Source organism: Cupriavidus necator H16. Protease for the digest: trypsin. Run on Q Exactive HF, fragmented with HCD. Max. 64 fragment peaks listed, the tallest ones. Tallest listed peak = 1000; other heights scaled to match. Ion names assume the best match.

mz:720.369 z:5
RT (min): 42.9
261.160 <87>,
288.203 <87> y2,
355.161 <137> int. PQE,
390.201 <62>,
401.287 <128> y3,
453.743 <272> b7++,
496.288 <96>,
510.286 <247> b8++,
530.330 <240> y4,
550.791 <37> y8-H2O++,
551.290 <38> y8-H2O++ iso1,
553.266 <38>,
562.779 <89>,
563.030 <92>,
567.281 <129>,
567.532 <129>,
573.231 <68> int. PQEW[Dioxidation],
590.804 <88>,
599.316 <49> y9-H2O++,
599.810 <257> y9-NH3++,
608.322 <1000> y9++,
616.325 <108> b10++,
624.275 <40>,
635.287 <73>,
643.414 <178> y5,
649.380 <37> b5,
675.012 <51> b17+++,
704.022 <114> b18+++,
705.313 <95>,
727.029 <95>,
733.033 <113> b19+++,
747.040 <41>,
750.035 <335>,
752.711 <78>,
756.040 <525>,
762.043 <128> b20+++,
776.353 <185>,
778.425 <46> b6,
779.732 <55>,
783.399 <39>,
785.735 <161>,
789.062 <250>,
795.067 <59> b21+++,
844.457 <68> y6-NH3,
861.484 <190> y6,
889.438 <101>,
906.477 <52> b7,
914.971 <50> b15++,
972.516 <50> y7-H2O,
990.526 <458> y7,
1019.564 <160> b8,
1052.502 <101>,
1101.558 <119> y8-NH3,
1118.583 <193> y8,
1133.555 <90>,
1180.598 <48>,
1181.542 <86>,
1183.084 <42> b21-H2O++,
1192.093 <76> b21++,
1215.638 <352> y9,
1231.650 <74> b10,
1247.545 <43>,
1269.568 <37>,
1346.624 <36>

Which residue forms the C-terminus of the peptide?
The residue is arginine (R).

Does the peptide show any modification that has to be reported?
The answer is yes: oxidation on M15 and dioxidation on W25.

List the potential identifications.
IREIHEQIPDTHLVM[Oxidation]HGSSSVPQEW[Dioxidation]LEIIR
Probability correct: 90%
Alternative assignments: none found